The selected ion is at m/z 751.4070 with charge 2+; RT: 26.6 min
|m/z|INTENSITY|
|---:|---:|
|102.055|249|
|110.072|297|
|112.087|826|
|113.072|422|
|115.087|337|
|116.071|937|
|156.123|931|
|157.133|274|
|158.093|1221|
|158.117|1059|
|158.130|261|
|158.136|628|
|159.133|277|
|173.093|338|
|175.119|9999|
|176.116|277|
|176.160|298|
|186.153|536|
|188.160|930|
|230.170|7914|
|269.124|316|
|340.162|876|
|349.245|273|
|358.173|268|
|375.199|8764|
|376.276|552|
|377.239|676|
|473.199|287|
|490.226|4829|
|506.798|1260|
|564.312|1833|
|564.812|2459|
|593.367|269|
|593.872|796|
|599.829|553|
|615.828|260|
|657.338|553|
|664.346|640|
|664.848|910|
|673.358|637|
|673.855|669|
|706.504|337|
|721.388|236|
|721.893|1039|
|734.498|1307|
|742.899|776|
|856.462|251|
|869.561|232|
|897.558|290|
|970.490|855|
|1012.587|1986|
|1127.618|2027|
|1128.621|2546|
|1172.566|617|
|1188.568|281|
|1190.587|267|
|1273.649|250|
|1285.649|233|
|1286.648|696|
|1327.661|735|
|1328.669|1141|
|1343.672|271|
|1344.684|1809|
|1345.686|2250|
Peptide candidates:
#1 [TMT6plex]-FK[TMT6plex]YDDAER, probability 99%
Elemental formula: C62[13C]8H106N14[15N]2O20
Monoisotopic mass: 1500.7978 Da
Backbone bonds with an ion: 7 of 7
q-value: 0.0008
From protein: Elongation factor 1-delta (Eef1d, P57776)
Stretches of unproven order: none
Fragment assignments:
m/z 175.119: y1
m/z 375.199: y3
m/z 490.226: y4
m/z 377.239: b1
m/z 734.498: b2
m/z 897.558: b3
m/z 1012.587: b4
m/z 506.798: b4++
m/z 1127.618: b5
m/z 564.312: b5++
m/z 599.829: b6++
m/z 664.346: b7++
m/z 158.093: y1-NH3
m/z 358.173: y3-NH3
m/z 473.199: y4-NH3
m/z 349.245: a1
m/z 706.504: a2
m/z 869.561: a3
m/z 742.899: p-NH3++
m/z 102.055: imm. E
m/z 112.087: imm. R-NH3
m/z 230.170: tag ion
m/z 564.812: b5++ iso1
m/z 664.848: b7++ iso1
m/z 1128.621: b5 iso1

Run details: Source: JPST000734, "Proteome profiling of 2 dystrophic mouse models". Taxonomy: Mus musculus. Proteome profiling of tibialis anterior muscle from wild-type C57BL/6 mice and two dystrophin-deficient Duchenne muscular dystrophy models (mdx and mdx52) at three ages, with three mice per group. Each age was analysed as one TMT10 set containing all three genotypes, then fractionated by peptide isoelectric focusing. Conditions of this sample: strain: C57BL/6 background; material: tibialis anterior muscle; health: mixed: healthy and Duchenne muscular dystrophy models; time: 16 weeks of age; multiplexed genotypes: wild type, mdx, mdx52 (3 mice each); fraction: IEF fraction 59. Digestion protease: trypsin. The mass spectrometer used was Q Exactive, with HCD as the fragmentation method.